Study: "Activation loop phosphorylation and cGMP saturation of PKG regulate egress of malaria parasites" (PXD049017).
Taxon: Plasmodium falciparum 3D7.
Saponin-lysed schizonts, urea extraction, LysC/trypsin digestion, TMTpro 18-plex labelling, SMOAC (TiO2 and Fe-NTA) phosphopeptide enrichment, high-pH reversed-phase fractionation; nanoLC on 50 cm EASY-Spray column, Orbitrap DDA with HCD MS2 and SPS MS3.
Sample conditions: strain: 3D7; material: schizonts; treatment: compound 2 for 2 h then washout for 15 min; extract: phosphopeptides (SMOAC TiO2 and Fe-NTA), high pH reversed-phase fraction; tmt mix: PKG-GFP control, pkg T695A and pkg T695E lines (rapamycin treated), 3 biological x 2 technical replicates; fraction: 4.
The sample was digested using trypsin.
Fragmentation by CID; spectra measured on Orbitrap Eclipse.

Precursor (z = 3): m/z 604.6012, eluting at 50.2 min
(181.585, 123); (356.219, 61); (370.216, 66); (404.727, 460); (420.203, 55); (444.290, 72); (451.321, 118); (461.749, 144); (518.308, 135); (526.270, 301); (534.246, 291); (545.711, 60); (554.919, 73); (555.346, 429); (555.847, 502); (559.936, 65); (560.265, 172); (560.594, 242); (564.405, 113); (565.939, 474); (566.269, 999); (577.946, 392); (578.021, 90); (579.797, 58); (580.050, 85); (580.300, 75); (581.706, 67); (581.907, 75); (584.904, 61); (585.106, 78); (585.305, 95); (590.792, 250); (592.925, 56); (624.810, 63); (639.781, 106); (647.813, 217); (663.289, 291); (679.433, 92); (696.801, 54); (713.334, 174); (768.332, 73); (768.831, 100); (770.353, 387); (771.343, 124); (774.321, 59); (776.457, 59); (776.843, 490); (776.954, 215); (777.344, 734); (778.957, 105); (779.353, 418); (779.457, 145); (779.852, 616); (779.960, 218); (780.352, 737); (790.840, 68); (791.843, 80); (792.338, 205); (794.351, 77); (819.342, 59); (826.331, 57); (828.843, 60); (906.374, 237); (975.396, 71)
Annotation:
mz,ion
404.727,b4-H3PO4++
770.353,b10-H3PO4++
526.270,b6-H3PO4++
663.289,y5
534.246,y4
590.792,b7-H3PO4++
906.374,y7
647.813,b8-H3PO4++
792.338,y6
713.334,b9-H3PO4++
461.749,b5-H3PO4++
639.781,b7++
975.396,y8-H3PO4
370.216,b3++
774.321,y6-H2O
819.342,b10++
420.203,y3
696.801,b8++
Best match: (tmtpro)-RMFS(ph)NEENMNR
Chance of being right: 0.99
Share of listed intensity explained: 27%; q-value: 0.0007; From protein: WD repeat-containing protein, putative (PF3D7_1228800, Q8I5D0); Position in protein: 1774-1784; Taxon: Plasmodium falciparum; Order taken from the database: R1-F3, M9-N10